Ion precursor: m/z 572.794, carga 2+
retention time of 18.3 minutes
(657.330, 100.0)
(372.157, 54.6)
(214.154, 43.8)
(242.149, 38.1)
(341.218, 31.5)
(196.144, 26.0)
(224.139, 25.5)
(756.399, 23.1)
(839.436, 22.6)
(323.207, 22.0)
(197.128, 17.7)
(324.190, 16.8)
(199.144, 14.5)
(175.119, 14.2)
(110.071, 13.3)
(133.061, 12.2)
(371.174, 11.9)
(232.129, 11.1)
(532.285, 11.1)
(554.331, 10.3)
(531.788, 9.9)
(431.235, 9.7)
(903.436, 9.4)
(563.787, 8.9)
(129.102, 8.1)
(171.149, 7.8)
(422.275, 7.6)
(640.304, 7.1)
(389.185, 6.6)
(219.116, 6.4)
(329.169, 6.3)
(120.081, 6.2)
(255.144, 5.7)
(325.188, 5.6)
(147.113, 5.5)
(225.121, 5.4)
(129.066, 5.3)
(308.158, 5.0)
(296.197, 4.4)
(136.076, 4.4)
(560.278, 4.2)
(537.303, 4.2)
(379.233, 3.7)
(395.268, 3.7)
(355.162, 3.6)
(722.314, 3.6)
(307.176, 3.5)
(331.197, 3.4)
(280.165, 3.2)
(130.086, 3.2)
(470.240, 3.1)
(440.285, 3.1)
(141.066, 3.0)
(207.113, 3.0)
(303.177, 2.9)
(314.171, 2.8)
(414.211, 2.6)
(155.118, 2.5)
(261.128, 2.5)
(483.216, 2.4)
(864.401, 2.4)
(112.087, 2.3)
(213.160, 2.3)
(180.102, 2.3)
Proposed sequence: QLM(ox)VPEQQR
Conf.: 0.99
Modified residues: oxidation on M3; Elemental formula: C47H81N15O16S; Calculated mass: 1143.5706 Da; Matched intensity: 60%; Precursor neutral mass: 1143.573 Da; Stretches of unproven order: Q1-L2
Peak annotations: 112.087: imm(R-NH3); 175.119: y1; 197.128: internal VP; 214.154: a2; 224.139: b2-H2O; 225.121: b2-NH3; 242.149: b2; 261.128: internal LM(ox); 303.177: y2; 325.188: b3-CH4SO; 329.169: y5++; 355.162: internal PEQ; 371.174: b3-H2O; 372.157: b3-NH3; 389.185: b3; 414.211: y3-NH3; 431.235: y3; 470.240: b4-H2O; 483.216: internal PEQQ; 560.278: y4; 563.787: parent-H2O++; 640.304: y5-NH3; 657.330: y5; 756.399: y6; 839.436: y7-CH4SO; 903.436: y7

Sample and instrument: Peptides were generated by digestion with trypsin. Tandem mass spectra were obtained on Q Exactive by means of HCD fragmentation.